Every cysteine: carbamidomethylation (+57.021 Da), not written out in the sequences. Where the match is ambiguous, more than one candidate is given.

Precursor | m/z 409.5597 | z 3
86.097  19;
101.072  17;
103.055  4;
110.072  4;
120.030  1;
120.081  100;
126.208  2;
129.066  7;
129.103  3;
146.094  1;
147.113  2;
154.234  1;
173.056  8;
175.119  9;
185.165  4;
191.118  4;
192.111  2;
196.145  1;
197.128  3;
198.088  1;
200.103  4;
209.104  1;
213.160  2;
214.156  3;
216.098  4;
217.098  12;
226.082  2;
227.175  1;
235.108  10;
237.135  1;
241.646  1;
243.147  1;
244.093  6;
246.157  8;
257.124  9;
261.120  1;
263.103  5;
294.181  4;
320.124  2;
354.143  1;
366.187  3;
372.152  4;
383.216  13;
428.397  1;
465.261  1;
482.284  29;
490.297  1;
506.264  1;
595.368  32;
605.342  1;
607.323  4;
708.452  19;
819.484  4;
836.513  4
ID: FDGAQIIVHAR
Assignment confidence: 0.99
Mods: none | Formula: C55H87N17O15 | Monoisotopic mass: 1225.6568 Da | Precursor mass error: +0.4 ppm
Ions assigned:
imm F	120.081
y5	595.368
y4	482.284
y6	708.452
imm L/I	86.097
imm Q	101.072
y3	383.216
a2	235.108
y1	175.119
internal GAQ	257.124
internal DG	173.056
y2	246.157
internal GA	129.066
internal DGA	244.093
b2	263.103
imm H	110.072
internal AQ	200.103
internal DGAQ	372.152
y7-NH3	819.484
y7	836.513
internal IV-CO	185.165
y3-NH3	366.187
y3++	192.111
internal IV	213.160
b3	320.124
internal VH	237.135
y4-NH3	465.261
internal II	227.175
y4++	241.646
internal HA	209.104

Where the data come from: Sample organism: Drosophila melanogaster. Sample conditions: material: flight muscle. Peptides were generated by digestion with trypsin. Instrument used: Q Exactive HF. Fragmentation used: HCD.